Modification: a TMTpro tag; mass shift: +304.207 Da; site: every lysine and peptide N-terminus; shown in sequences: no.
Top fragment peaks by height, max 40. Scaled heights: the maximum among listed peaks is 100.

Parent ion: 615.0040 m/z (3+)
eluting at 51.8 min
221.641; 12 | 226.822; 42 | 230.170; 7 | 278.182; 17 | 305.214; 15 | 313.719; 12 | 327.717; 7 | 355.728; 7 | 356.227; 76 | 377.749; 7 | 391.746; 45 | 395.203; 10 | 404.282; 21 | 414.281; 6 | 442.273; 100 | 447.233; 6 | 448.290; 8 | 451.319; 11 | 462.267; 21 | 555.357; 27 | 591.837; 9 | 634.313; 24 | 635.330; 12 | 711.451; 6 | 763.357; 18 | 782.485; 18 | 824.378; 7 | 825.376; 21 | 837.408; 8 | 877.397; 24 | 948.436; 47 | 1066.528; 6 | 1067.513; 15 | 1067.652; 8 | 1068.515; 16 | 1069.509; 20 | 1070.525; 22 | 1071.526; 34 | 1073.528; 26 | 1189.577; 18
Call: HIVGAIANEGDISSR - secure, 99%
Modified residues: only the fixed ones
Formula: C72[13C]7H132N22[15N]2O26
Calculated monoisotopic mass: 1841.9920 Da
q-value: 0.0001
Order taken from the database: G10-D11, I12-R15
Fragment annotation: 221.641: b1++ | 278.182: b2++ | 305.214: cleaved tag | 327.717: b3++ | 356.227: b4++ | 391.746: b5++ | 414.281: a1 | 442.273: b1 | 448.290: b6++ | 462.267: y4 | 555.357: b2 | 634.313: y6 | 711.451: b4 | 763.357: y7 | 782.485: b5 | 877.397: y8 | 948.436: y9 | 1189.577: y12

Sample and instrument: Cleaved with trypsin. Data acquired on Orbitrap Fusion Lumos.